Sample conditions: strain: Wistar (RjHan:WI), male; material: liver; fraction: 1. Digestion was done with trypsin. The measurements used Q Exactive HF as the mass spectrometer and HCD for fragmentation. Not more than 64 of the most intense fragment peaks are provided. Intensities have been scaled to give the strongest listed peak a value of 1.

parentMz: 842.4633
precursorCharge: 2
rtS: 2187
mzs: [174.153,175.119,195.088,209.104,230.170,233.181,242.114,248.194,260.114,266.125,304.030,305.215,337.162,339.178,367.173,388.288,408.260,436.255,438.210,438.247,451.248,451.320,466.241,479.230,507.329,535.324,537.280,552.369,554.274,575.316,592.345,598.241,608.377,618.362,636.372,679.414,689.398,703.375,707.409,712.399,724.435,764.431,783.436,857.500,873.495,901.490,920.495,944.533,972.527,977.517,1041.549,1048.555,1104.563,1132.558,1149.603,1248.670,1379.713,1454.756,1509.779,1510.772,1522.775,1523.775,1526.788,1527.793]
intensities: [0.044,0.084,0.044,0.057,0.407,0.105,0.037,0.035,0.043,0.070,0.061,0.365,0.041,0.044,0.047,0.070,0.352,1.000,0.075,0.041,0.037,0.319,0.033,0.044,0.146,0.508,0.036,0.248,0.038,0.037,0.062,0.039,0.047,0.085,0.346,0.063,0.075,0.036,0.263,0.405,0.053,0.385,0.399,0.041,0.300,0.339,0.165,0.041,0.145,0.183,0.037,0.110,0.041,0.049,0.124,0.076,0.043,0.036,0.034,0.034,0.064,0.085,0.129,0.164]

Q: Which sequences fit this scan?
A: (+304.21)-MVTAGHAC(+57.02)TK(+304.21) - 99%

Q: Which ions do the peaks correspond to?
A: 195.09 is int GH, 209.10 is int HA, 266.13 is int AGH, 305.22 is tag ion, 337.16 is int AGHA, 367.17 is int TAGH, 408.26 is a1, 436.26 is b1, 451.25 is b6++, 451.32 is y1, 507.33 is a2, 535.32 is b2, 552.37 is y2, 608.38 is a3, 618.36 is b3-H2O, 636.37 is b3, 679.41 is a4, 689.40 is b4-H2O, 707.41 is b4, 712.40 is y3, 764.43 is b5, 783.44 is y4, 873.50 is a6, 901.49 is b6, 920.50 is y5, 944.53 is a7, 972.53 is b7, 977.52 is y6, 1048.56 is y7, 1104.56 is a8, 1132.56 is b8, 1149.60 is y8, 1248.67 is y9

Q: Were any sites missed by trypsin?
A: None.